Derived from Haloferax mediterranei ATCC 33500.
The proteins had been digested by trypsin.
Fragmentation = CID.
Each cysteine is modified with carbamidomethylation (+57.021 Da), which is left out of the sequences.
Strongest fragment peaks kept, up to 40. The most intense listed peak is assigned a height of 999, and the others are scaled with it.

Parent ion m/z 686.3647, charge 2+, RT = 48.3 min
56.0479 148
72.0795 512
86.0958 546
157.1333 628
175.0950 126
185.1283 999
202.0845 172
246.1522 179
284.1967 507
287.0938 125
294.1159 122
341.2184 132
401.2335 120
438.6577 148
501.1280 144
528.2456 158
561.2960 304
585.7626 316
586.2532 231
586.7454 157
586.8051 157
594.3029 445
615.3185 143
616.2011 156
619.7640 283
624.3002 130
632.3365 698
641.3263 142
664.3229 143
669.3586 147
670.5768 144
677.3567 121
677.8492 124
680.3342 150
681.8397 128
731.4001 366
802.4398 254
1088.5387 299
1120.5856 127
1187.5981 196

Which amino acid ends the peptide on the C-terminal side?
Arginine [R].

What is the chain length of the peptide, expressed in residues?
14 residues long.

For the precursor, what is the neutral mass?
The expression (m/z − 1.00728) × 2 evaluates to 1370.715 Da.

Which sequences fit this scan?
ALVGDNAVASEVAR (99%)

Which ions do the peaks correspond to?
V immonium: 72.0795
L/I immonium: 86.0958
a2: 157.1333
b2: 185.1283
y2: 246.1522
b3: 284.1967
b4: 341.2184
y5: 561.2960
y12++: 594.3029
b7-NH3: 624.3002
y6: 632.3365
b7: 641.3263
precursor-H2O++: 677.3567
precursor-NH3++: 677.8492
y7: 731.4001
y8: 802.4398
y11: 1088.5387
y12: 1187.5981

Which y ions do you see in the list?
y2, y5, y6, y7, y8, y11 and y12.

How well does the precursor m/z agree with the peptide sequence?
Theoretical m/z = 686.3650, thus error = -0.4 ppm.

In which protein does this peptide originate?
Chlor_Arch_YYY domain-containing protein (HFX_0662, I3R2C6), residues 384 to 397.

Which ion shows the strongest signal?
At m/z 185.1283: b2, corresponding to the first 2 residues (AL), charge 1+.